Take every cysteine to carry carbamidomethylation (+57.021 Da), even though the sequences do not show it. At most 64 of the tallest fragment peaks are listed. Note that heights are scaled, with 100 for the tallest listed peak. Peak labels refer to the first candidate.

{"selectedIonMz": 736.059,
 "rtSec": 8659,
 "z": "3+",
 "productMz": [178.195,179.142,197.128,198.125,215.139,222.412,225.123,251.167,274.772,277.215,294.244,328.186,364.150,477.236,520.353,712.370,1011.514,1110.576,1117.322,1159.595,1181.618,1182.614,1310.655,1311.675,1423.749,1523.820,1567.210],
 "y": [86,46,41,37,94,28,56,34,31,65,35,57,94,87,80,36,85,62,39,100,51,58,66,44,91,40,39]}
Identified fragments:
- y8, 1011.514
- y9 +V, 1110.576
- y10 +A, 1181.618
- y11 +E, 1310.655
- y12 +I, 1423.749
- y12²⁺, 712.370
- b2-H2O, 225.123
- a2, 215.139
- int(VDL), 328.186
- y10 13C, 1182.614
Leading candidate: ELGGVDLVIEAVFEEMSLKK
Confidence: 90%
Formula: C99H164N22O32S | Bond coverage: 5 of 19

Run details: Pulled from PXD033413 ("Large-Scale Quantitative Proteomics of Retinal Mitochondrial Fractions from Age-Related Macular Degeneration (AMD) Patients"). Organism(s): Homo sapiens. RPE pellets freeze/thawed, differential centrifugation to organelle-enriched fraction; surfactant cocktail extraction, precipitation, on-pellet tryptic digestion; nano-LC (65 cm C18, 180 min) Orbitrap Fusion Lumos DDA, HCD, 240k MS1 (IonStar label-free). Recorded for this sample: material: retinal pigment epithelium, organelle-enriched fraction; clinical group: early AMD (Minnesota Grading System stage 2). Peptides were generated by digestion with trypsin. MS used: Orbitrap Fusion Lumos.